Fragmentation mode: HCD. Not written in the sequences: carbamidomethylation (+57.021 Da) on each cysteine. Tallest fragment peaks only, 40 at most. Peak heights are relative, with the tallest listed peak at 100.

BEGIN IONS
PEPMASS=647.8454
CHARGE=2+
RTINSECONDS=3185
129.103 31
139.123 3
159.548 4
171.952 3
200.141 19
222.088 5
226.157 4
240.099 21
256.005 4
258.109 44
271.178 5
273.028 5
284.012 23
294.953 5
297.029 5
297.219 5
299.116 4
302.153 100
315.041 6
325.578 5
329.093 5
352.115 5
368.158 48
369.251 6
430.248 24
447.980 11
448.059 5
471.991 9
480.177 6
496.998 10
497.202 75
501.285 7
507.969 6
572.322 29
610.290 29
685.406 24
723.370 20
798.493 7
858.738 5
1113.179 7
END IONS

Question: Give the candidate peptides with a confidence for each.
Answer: {"[-17.0265]-QQQEILAAKPW": 0.99}

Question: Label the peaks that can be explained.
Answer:
y2: 302.153
b4: 497.202
b3: 368.158
internal-QE: 258.109
y5: 572.322
b5: 610.290
y3: 430.248
y6: 685.406
b2: 240.099
b6: 723.370
internal-AK: 200.141
y4: 501.285
y7: 798.493
b4-NH3: 480.177
internal-ILAA: 369.251
internal-AAK: 271.178
b2-H2O: 222.088
internal-KP: 226.157

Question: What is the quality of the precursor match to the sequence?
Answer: Calc. m/z 647.8431, error +3.5 ppm.

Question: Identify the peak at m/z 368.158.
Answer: m/z 368.158 = b3; the first 3 residues (QQQ), charge 1+.